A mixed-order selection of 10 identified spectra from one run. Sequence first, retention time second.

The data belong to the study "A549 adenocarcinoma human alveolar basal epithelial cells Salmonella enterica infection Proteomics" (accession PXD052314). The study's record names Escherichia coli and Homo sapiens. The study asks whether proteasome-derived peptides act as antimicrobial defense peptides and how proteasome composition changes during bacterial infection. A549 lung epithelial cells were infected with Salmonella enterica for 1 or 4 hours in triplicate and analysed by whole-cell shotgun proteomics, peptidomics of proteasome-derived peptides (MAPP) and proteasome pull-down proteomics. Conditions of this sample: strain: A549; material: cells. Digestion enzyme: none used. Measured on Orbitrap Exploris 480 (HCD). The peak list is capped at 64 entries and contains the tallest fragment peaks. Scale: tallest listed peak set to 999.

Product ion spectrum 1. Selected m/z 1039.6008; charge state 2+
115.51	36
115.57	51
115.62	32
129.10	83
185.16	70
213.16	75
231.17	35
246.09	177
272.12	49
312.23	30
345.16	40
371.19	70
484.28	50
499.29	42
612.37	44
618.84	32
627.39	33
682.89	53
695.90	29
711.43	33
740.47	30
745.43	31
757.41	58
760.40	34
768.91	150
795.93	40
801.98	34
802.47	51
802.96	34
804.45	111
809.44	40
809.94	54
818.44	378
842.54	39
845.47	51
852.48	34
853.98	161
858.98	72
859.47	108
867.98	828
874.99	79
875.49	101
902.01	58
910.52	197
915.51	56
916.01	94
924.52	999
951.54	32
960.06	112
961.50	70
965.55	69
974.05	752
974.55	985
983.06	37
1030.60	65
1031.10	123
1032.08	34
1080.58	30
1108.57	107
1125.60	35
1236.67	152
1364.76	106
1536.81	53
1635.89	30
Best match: MNVGKARGFFKKGDVVIVL, probability 99%
Interpreted peaks: b(17)²⁺ = 924.52, b(18)²⁺ isotope = 974.55, b(16)²⁺ = 867.98, b(18)²⁺ = 974.05, b(15)²⁺ = 818.44, b(2) = 246.09, b(11) = 1236.67, b(14)²⁺ = 768.91, precursor-NH3²⁺ = 1031.10, b(10) = 1108.57, b(12) = 1364.76, b(17)-NH3²⁺ = 916.01, y(2)-H2O = 213.16, b(16)-H2O²⁺ = 858.98, internal GDVV = 371.19, b(9) = 961.50, b(18)-NH3²⁺ = 965.55, precursor-H2O²⁺ = 1030.60, b(7) = 757.41, b(17)-H2O²⁺ = 915.51, b(15)-NH3²⁺ = 809.94, b(14) = 1536.81, b(12)²⁺ = 682.89, internal GDV = 272.12, b(15)-H2O²⁺ = 809.44, b(3) = 345.16, y(8) = 842.54, y(2) = 231.17, b(14)-NH3²⁺ = 760.40, b(11)²⁺ = 618.84, a(10) = 1080.58, internal VVI = 312.23, b(15) = 1635.89
RT (min): 56.4

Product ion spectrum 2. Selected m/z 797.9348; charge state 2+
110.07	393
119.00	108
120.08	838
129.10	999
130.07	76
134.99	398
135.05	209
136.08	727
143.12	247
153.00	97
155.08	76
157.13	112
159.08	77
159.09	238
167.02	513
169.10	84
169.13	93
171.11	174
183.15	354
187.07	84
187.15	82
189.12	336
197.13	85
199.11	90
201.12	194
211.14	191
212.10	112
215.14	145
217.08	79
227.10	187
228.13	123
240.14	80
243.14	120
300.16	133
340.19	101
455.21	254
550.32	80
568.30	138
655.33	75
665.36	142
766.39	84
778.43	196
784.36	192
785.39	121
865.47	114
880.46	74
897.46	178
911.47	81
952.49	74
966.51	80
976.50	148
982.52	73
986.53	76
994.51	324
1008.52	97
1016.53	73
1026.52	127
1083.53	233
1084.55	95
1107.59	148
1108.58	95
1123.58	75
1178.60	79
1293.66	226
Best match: PIPELDLSELEGLGL, probability 99%
Interpreted peaks: a(2) = 183.15, y(2) = 189.12, b(9) = 994.51, b(12) = 1293.66, b(7) = 778.43, b(2) = 211.14, y(2)-H2O = 171.11, b(10) = 1107.59, b(9)-H2O = 976.50, b(6) = 665.36, b(8) = 865.47, a(9) = 966.51, b(5) = 550.32
RT (min): 106.3

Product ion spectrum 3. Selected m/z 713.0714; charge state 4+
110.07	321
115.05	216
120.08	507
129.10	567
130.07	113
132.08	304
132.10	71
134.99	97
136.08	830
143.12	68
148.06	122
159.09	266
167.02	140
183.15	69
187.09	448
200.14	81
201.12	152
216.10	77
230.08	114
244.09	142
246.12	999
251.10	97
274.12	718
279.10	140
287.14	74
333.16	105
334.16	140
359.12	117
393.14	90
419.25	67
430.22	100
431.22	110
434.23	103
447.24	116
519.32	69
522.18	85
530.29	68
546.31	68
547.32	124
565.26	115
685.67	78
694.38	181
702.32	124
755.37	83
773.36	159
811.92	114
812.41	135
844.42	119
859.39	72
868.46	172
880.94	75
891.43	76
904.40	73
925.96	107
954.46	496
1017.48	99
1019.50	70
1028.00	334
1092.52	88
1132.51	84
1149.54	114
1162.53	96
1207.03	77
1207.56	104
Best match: SWYDNEFGYSNRVVDLMAHMASKE, probability 99%
Interpreted peaks: a(2) = 246.12, immonium Y = 136.08, b(2) = 274.12, immonium F = 120.08, y(17)²⁺ = 954.46, y(18)²⁺ = 1028.00, immonium H = 110.07, immonium W = 159.09, y(7) = 773.36, internal NE = 244.09, internal YD = 279.10, y(6) = 702.32, y(1) = 148.06, y(15)²⁺ = 844.42, internal DNE = 359.12, y(5) = 565.26, y(20)²⁺ = 1149.54, internal DN = 230.08, y(2)-NH3²⁺ = 130.07, y(16)²⁺ = 925.96, y(4) = 434.23, y(9) = 1017.48, internal YS = 251.10, internal YDN = 393.14, y(19)²⁺ = 1092.52, internal YDNE = 522.18, y(10) = 1132.51, y(18)³⁺ = 685.67, internal NE-CO = 216.10, y(8) = 904.40, b(14)²⁺ = 859.39
RT (min): 85.0

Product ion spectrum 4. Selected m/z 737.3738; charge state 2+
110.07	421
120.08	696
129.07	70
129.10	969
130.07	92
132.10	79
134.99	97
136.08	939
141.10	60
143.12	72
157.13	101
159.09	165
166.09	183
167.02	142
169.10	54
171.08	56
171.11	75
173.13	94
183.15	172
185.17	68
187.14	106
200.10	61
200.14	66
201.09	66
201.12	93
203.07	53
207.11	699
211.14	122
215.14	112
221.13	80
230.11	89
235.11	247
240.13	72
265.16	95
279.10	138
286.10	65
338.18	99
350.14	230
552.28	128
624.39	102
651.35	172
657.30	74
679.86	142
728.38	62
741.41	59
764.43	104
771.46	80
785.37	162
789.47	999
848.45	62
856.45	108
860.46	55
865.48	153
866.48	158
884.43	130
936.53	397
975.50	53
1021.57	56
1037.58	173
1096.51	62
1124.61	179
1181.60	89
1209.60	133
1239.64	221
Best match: AYDSTFPTRGLVF, probability 99%
Interpreted peaks: y(7) = 789.47, immonium Y = 136.08, a(2) = 207.11, immonium F = 120.08, y(8) = 936.53, b(2) = 235.11, b(3) = 350.14, y(11) = 1239.64, y(1) = 166.09, y(10) = 1124.61, y(9) = 1037.58, internal YD = 279.10, b(11) = 1209.60, y(2) = 265.16, a(11) = 1181.60, y(7)-H2O = 771.46, internal GL = 171.11, internal GL-CO = 143.12, b(10) = 1096.51, internal DS = 203.07
RT (min): 72.2

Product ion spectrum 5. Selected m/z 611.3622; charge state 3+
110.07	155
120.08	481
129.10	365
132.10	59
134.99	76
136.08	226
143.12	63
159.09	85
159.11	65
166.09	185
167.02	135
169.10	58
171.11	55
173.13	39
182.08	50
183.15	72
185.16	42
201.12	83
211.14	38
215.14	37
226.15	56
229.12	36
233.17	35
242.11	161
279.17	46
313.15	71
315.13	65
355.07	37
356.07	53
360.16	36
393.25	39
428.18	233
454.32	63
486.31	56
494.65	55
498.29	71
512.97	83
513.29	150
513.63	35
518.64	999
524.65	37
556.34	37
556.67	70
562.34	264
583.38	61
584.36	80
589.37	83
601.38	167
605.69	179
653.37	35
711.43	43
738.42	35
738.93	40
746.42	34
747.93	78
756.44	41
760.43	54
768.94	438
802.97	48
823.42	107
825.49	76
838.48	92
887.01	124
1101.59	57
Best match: RALLFIPRRAPFDLF, probability 99%
Interpreted peaks: immonium F = 120.08, b(13)-NH3²⁺ = 768.94, y(1) = 166.09, precursor-NH3³⁺ = 605.69, b(5) = 601.38, y(14)²⁺ = 838.48, b(10)-NH3²⁺ = 589.37, b(5)-NH3 = 584.36, b(14)-NH3²⁺ = 825.49, b(4) = 454.32, b(5)-H2O = 583.38, y(9)-NH3 = 1101.59, y(13)²⁺ = 802.97, y(2) = 279.17, b(12)-NH3²⁺ = 711.43, internal PFD = 360.16, y(12)²⁺ = 746.42
RT (min): 81.2

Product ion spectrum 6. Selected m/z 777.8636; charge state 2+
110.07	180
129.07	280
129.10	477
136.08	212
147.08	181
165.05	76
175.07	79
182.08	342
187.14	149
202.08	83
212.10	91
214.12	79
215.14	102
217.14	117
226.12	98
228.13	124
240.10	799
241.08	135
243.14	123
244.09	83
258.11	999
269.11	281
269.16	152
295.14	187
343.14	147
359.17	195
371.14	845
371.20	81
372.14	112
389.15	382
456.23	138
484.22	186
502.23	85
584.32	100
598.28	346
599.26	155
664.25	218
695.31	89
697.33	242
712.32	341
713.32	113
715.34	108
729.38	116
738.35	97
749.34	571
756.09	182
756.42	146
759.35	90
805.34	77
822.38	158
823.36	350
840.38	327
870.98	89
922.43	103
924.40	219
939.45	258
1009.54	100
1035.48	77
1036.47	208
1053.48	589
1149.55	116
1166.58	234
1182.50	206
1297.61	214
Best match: EQMLNVQNKNSSY, probability 99%
Interpreted peaks: b(2) = 258.11, b(3)-H2O = 371.14, b(2)-H2O = 240.10, y(9) = 1053.48, b(3) = 389.15, y(7)-NH3 = 823.36, y(5) = 598.28, y(1) = 182.08, y(6) = 712.32, y(7) = 840.38, y(2) = 269.11, y(8) = 939.45, b(6)-H2O = 697.33, y(10) = 1166.58, y(11) = 1297.61, immonium Y = 136.08, y(9)-NH3 = 1036.47, internal MLN = 359.17, b(4)-H2O = 484.22, internal SS-CO = 147.08, y(7)-H2O = 822.38, b(5)-NH3 = 599.26, b(2)-NH3 = 241.08, internal LN = 228.13, internal NK = 243.14, y(10)-NH3 = 1149.55, b(6) = 715.34, y(8)-NH3 = 922.43, b(4) = 502.23, internal NS = 202.08, internal QNK = 371.20, internal SS = 175.07, internal NV = 214.12, y(9)-H2O = 1035.48
RT (min): 35.7

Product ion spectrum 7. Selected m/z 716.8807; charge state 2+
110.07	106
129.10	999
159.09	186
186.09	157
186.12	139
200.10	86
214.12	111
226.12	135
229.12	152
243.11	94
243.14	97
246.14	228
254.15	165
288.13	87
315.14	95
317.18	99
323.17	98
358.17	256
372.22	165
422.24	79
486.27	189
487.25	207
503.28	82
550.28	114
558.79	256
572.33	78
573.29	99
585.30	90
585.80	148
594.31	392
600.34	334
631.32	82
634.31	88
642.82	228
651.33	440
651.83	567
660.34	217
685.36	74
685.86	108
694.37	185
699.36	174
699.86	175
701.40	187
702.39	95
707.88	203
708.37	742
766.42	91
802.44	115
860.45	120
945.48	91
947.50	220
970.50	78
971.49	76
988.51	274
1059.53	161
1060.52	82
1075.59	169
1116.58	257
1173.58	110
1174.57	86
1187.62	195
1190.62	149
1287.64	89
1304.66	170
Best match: KNDKSKTWQANL, probability 99%
Interpreted peaks: precursor-NH3²⁺ = 708.37, b(11)²⁺ = 651.33, b(10)²⁺ = 594.31, b(8) = 988.51, b(9) = 1116.58, b(3) = 358.17, b(9)²⁺ = 558.79, y(2) = 246.14, b(11)-NH3²⁺ = 642.82, y(8) = 947.50, precursor-H2O²⁺ = 707.88, b(10) = 1187.62, b(4) = 486.27, b(6) = 701.40, immonium W = 159.09, y(11) = 1304.66, y(9) = 1075.59, internal AN = 186.09, y(2)-NH3 = 229.12, y(10) = 1190.62, b(10)-NH3²⁺ = 585.80, b(2)-NH3 = 226.12, b(7) = 802.44, b(9)-NH3²⁺ = 550.28, y(10)-NH3 = 1173.58, y(3) = 317.18, b(5) = 573.29, y(11)-NH3 = 1287.64, internal TW = 288.13, internal QA = 200.10, y(5) = 631.32, b(8)-H2O = 970.50, b(8)-NH3 = 971.49
RT (min): 29.2

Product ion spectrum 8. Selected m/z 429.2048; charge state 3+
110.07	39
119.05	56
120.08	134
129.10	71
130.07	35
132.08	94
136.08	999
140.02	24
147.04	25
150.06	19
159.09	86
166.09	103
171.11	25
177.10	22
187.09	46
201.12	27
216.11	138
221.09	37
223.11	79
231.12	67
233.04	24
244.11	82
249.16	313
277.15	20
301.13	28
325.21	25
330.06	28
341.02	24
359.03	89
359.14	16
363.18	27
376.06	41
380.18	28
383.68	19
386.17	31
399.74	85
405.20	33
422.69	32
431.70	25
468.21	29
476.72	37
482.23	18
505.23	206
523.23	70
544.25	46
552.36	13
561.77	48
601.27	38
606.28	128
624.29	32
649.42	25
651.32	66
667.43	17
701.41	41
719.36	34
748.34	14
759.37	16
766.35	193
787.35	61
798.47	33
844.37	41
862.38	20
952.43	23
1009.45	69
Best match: YIGWDKHYGF, probability 99%
Interpreted peaks: immonium Y = 136.08, a(2) = 249.16, y(8)²⁺ = 505.23, y(6) = 766.35, internal GW-CO = 216.11, immonium F = 120.08, y(1) = 166.09, immonium W = 159.09, internal GW = 244.11, y(2) = 223.11, y(4) = 523.23, y(8) = 1009.45, y(5) = 651.32, y(9)²⁺ = 561.77, internal DKHY = 544.25, immonium H = 110.07, y(7)²⁺ = 476.72, internal YG = 221.09, y(3) = 386.17, y(7)-NH3²⁺ = 468.21, internal HY = 301.13, internal IG = 171.11, y(7) = 952.43, b(2) = 277.15, y(6)²⁺ = 383.68, internal GWD = 359.14, y(6)-H2O = 748.34
RT (min): 55.3

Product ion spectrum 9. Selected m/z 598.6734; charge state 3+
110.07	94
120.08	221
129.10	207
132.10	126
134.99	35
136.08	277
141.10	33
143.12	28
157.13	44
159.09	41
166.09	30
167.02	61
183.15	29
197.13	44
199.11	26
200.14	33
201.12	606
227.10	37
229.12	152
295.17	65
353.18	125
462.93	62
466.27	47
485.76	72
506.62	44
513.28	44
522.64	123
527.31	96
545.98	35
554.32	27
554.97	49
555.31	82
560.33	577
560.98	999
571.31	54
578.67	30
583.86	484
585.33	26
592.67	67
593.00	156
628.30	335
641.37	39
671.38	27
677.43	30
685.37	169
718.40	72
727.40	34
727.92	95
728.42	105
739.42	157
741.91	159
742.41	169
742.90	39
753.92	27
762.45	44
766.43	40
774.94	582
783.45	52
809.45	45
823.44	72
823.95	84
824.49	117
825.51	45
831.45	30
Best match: DIAGRDVSRFLRLYL, probability 99%
Interpreted peaks: a(2) = 201.12, y(13)-NH3²⁺ = 774.94, y(14)³⁺ = 560.33, y(9)²⁺ = 583.86, b(6) = 628.30, immonium Y = 136.08, immonium F = 120.08, b(12)-NH3²⁺ = 685.37, b(13)-NH3²⁺ isotope = 742.41, b(13)-NH3²⁺ = 741.91, y(12)-NH3²⁺ = 739.42, precursor-NH3³⁺ = 593.00, b(2) = 229.12, y(1) = 132.10, y(13)³⁺ = 522.64, b(14)-NH3²⁺ isotope = 823.95, b(14)-NH3²⁺ = 823.44, b(9)²⁺ = 485.76, precursor-H2O³⁺ = 592.67, y(2) = 295.17, y(13)²⁺ = 783.45, b(5) = 513.28, y(10)²⁺ = 641.37, y(5) = 677.43
RT (min): 81.4

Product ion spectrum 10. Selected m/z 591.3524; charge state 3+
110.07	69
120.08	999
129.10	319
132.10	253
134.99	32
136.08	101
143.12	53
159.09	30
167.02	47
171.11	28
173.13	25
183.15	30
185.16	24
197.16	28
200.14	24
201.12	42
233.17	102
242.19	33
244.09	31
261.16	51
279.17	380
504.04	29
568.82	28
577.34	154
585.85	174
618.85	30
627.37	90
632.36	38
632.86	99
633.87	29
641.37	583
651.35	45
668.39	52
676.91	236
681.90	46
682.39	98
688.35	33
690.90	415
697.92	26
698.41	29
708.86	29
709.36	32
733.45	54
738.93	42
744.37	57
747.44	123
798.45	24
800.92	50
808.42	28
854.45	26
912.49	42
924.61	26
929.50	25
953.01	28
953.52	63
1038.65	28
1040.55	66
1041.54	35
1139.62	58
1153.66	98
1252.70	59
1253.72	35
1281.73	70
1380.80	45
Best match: KLSVIRNLNDQVLFI, probability 99%
Interpreted peaks: immonium F = 120.08, b(11)²⁺ = 641.37, b(12)²⁺ = 690.90, y(2) = 279.17, y(1) = 132.10, b(10)²⁺ = 577.34, b(13)²⁺ = 747.44, b(11)-NH3²⁺ = 632.86, b(12)-NH3²⁺ = 682.39, b(10) = 1153.66, b(11) = 1281.73, y(2)-H2O = 261.16, b(12)-H2O²⁺ = 681.90, b(12) = 1380.80, internal LS = 201.12, b(13)-NH3²⁺ = 738.93, b(11)-H2O²⁺ = 632.36, b(2) = 242.19, internal DQ = 244.09, b(9) = 1038.65, b(10)-NH3²⁺ = 568.82, internal LS-CO = 173.13
RT (min): 73.1